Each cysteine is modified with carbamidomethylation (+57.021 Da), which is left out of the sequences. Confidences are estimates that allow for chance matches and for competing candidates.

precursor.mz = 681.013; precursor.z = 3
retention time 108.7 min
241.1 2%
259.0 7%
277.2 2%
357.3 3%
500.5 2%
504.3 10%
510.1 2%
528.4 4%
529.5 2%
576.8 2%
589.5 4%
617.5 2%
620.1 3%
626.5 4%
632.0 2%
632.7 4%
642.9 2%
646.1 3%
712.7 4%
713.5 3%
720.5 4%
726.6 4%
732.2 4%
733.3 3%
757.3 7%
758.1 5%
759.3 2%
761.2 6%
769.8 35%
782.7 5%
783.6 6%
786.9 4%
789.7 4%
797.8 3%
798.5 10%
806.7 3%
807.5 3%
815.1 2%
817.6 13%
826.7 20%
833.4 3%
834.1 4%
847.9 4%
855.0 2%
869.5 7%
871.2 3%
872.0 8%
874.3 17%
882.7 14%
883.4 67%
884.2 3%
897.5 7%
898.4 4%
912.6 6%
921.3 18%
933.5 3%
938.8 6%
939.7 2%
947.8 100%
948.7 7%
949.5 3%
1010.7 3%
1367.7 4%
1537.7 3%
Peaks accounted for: y2 = 277.2; y5 = 504.3; y13 2+ = 757.3; y16 2+ = 921.3; b5 = 528.4; b13 = 1537.7; b13 2+ = 769.8; b15 2+ = 826.7; b16 2+ = 883.4; b17 2+ = 947.8; b15-H2O 2+ = 817.6; b16-H2O 2+ = 874.3
Best match: TVVEVPNVRWEDIGGLEE (prob. 99%)
Formula: C90H141N23O31
Monoisotopic mass: 2040.0164 Da
Bond coverage: 6 of 17
Taxon: Schizosaccharomyces pombe
Precursor neutral mass: 2040.017 Da
Stretches of unproven order: T1-V2, V3-V5, P6-I13

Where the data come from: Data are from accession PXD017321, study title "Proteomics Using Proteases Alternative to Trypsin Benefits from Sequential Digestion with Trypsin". Species of origin: Schizosaccharomyces pombe OY26. Conditions of this sample: strain: oy26; material: whole cell lysate; extract: in-gel digest with GluC. The digesting enzyme was Glu-C. Instrument used: LTQ Orbitrap Elite. Fragmentation used: CID. Expect fragment mass errors of up to 0.5 m/z.